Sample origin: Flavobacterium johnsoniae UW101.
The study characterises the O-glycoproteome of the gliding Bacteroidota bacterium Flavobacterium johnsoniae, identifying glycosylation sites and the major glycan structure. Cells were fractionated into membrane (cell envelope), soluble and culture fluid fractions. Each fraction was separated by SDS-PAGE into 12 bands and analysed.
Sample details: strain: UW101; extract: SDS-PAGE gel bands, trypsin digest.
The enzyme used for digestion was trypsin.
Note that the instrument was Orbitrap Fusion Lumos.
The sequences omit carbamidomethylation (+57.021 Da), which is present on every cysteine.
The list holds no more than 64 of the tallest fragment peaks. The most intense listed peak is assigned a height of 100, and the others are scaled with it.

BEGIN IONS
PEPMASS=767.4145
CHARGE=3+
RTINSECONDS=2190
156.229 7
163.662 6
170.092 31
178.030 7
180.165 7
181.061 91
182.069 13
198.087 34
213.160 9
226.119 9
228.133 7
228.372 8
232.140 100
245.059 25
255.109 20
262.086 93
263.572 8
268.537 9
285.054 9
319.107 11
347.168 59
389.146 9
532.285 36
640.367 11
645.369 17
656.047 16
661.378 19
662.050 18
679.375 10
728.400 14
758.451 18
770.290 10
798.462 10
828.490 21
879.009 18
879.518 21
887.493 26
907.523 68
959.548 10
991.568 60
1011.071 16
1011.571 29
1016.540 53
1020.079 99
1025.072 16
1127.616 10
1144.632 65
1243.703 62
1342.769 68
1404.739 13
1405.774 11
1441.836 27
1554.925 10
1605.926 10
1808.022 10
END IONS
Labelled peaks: y2 +GR = 232.14 | y3 +N(deam) = 347.17 | y5 +GK = 532.29 | y6 +L = 645.37 | y7 +I = 758.45 | y8 +E = 887.49 | y9 +E = 1016.54 | y10 +K = 1144.63 | y11 +V = 1243.70 | y12 +V = 1342.77 | y13 +V = 1441.84 | y14 +L = 1554.93 | y15(2+) +T = 828.49 | y16(2+) +T = 879.01 | y17(2+) +G = 907.52 | y19(2+) +PA = 991.57 | y19(3+) = 661.38 | y20(2+) +G = 1020.08 | b2 +NM(ox) = 262.09 | b3 +G = 319.11 | y10-NH3 = 1127.62 | y20-H2O(2+) = 1011.07 | y20-NH3(2+) = 1011.57 | b2-CH4SO = 198.09 | b2-NH3 = 245.06 | b3-CH4SO = 255.11 | int LV = 213.16 | int GPA = 226.12 | y16(2+) M+1 = 879.52
Top candidate: NM(ox)GPAGTTLVVVKEEILGKN(deam)GR
Estimated probability: 0.99
Modifications: oxidation on M2 and deamidation on N20 | Theoretical neutral mass: 2299.2206 Da | Precursor error: +0.5 ppm | Share of listed intensity explained: 75% | Precursor neutral mass: 2299.222 Da | Residues the ladder does not order: N1-M2, P4-A5, G18-K19, G21-R22